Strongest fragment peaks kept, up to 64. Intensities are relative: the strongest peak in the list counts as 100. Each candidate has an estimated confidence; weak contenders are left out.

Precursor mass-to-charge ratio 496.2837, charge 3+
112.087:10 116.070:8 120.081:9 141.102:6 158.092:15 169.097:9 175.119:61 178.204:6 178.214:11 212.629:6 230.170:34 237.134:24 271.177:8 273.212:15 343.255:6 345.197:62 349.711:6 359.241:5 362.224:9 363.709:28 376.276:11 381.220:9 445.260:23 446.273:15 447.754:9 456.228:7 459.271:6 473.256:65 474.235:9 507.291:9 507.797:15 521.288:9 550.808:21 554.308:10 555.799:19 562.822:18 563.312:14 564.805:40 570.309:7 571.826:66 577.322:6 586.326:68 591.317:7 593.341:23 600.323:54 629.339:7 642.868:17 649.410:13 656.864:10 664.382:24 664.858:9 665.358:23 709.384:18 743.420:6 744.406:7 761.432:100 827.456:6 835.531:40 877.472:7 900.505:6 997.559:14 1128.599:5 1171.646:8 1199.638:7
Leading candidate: [+229.1629]-DQPRPAFSAIR
Posterior probability: 99%
Error: +2.5 ppm; Intensity explained: 73%; Backbone bonds with an ion: 10 of 10; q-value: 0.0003; Species: Felis catus; Neutral mass: 1485.829 Da; Residues the ladder does not order: none
Ion assignments:
175.119 y1
359.241 y3
446.273 y4
593.341 y5
664.382 y6
761.432 y7
381.220 y7++
459.271 y8++
507.797 y9++
571.826 y10++
345.197 b1
473.256 b2
570.309 b3
363.709 b4++
447.754 b6++
521.288 b7++
1128.599 b8
564.805 b8++
1199.638 b9
600.323 b9++
656.864 b10++
158.092 y1-NH3
271.177 y2-NH3
743.420 y7-H2O
744.406 y7-NH3
900.505 y8-NH3
997.559 y9-NH3
562.822 y10-H2O++
563.312 y10-NH3++
456.228 b2-NH3
709.384 b4-NH3
877.472 b6-NH3
555.799 b8-H2O++
591.317 b9-H2O++
445.260 a2
1171.646 a9
141.102 int(PA-CO)
169.097 int(PA)
474.235 int(PAFSA)
112.087 imm(R-NH3)
120.081 imm(F)
230.170 intact tag

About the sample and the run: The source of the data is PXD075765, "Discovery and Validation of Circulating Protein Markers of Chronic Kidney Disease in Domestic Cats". Sample organism: Felis catus. The study sought serum protein biomarkers for early detection of chronic kidney disease in domestic cats. Serum from cats with chronic kidney disease and healthy control cats was profiled by shotgun proteomics in two independent cohorts. Enzymatic digestion was performed using trypsin. Which instrument? Orbitrap Fusion Lumos.